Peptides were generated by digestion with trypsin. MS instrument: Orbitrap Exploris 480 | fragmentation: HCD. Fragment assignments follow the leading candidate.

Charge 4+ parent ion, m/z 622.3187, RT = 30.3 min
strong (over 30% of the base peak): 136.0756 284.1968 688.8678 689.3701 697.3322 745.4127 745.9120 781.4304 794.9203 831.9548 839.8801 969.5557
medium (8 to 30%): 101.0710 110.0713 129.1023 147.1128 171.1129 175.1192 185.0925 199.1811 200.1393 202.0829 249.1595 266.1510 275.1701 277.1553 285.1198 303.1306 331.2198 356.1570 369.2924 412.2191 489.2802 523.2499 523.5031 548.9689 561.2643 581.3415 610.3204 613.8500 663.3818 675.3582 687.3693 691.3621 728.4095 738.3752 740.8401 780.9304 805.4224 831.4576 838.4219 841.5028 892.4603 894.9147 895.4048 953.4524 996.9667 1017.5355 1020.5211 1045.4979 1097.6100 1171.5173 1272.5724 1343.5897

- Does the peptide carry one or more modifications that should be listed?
  None to report.

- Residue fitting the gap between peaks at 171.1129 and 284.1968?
  The gap equals 113.0839 and corresponds to leucine or isoleucine (L/I), which has a residue mass of 113.0841.

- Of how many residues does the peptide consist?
  22 amino acid residues.

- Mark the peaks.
  697.3322 y18^3
839.8801 y14^2
284.1968 b3
136.0756 Imm-Y
895.4048 y15-17^2
675.3582 y5
996.9667 y17^2
175.1192 y1
1045.4979 y18^2
489.2802 y4
953.4524 y16^2
838.4219 y6
412.2191 int(PSVQ)
740.8401 y12^2
894.9147 y15-18^2
101.0710 Imm-Q
1272.5724 y10
171.1129 b2
610.3204 int(PSVQPT)
110.0713 Imm-H
1171.5173 y9

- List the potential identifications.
  LGIIPSVQPTHATSDMYWAKDR
Conf.: 99%

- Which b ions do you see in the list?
  b2 and b3.

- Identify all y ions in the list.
  y1, y4, y5, y6, y9, y10, y12, y14, y16, y17 and y18.

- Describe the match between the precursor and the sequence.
  The m/z should be 622.3179 in theory, so the error is +1.3 ppm.